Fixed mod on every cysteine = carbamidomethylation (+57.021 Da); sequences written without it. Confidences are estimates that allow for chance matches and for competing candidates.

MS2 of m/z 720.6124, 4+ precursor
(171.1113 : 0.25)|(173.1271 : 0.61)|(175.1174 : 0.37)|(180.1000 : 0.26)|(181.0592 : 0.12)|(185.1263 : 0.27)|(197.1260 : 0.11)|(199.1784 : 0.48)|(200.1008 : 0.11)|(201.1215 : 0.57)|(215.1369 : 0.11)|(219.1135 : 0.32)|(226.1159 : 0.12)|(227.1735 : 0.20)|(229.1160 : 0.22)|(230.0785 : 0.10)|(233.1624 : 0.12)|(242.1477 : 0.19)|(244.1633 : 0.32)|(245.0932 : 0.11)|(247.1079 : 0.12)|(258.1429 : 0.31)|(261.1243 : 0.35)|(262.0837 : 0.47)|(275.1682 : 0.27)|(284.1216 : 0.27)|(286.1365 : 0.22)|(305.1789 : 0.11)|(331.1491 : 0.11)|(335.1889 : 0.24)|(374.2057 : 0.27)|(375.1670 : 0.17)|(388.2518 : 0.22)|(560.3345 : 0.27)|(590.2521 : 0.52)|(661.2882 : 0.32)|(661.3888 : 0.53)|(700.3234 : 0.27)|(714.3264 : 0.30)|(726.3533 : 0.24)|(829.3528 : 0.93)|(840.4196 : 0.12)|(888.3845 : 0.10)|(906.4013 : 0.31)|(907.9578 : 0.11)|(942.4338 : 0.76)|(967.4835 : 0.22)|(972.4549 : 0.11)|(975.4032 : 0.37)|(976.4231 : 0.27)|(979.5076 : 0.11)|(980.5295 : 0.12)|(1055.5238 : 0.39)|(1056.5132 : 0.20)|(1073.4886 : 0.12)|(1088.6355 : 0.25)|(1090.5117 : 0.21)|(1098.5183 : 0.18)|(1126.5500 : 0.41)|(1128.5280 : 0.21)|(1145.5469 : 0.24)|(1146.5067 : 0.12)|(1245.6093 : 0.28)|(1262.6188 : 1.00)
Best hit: NMISGSAQADVALLM[Oxidation]VPADGNFTTAIQK (65%); or NM[Oxidation]ISGSAQADVALLMVPADGNFTTAIQK (25%)
Positional isomers that this scan does not fully resolve.
Fragment annotation, assuming the first:
- 258.1429: y2-NH3
- 275.1682: y2
- 284.1216: int. PAD
- 286.1365: int. ADV
- 374.2057: int. LLM[Oxidation]
- 388.2518: y3
- 560.3345: y5
- 590.2521: b6
- 661.2882: b7
- 661.3888: y6
- 975.4032: b10
- 979.5076: y9
- 1245.6093: y12-NH3
- 1262.6188: y12

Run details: Proteins were proteolysed with trypsin. The measurements were made on Q Exactive.